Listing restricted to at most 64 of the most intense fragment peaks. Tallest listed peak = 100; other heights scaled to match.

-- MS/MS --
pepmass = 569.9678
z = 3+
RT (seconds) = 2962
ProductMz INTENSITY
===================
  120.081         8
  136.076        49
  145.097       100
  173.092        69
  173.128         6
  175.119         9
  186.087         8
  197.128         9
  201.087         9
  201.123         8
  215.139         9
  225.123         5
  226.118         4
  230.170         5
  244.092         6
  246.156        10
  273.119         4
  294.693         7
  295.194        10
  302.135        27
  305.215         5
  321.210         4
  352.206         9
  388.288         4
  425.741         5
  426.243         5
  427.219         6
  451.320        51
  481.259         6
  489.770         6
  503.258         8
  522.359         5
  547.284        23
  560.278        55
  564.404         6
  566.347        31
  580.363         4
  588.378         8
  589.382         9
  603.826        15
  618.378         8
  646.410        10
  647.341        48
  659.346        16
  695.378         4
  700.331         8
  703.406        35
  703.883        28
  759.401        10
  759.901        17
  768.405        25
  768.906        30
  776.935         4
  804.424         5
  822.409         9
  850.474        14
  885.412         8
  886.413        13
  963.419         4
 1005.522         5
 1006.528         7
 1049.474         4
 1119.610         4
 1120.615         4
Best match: TAELSLDQFHDK(tmtpro)
Confidence in the match: confident, 99%
Other candidates: nothing close
Intensity explained: 63%
Backbone bonds with an ion: 10 of 11
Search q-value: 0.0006
Source protein: Calnexin (Canx, P35564)
Position in protein: 172-183
Measured neutral mass: 1706.882 Da
Order not fixed by the main ion series: T1-A2
Ion assignments: 451.32 = y1; 566.35 = y2; 703.41 = y3; 352.21 = y3^2; 850.47 = y4; 425.74 = y4^2; 489.77 = y5^2; 547.28 = y6^2; 603.83 = y7^2; 647.34 = y8^2; 703.88 = y9^2; 768.41 = y10^2; 173.09 = b2; 302.14 = b3; 481.26 = y5-17^2; 759.40 = y10-18^2; 145.10 = a2; 173.13 = LS-28 internal; 201.09 = AE internal; 201.12 = LS internal; 244.09 = DQ internal; 120.08 = imm(F); 305.22 = whole tag; 426.24 = y4^2+i; 759.90 = y10-18^2+i; 768.91 = y10^2+i

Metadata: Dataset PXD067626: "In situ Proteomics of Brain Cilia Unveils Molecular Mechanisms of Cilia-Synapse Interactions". Species sampled: Mus musculus. Sample conditions: extract: streptavidin-enriched biotinylated proteins; fraction: fraction 3. Proteins were subjected to digestion with trypsin. Method used for fragmentation: HCD.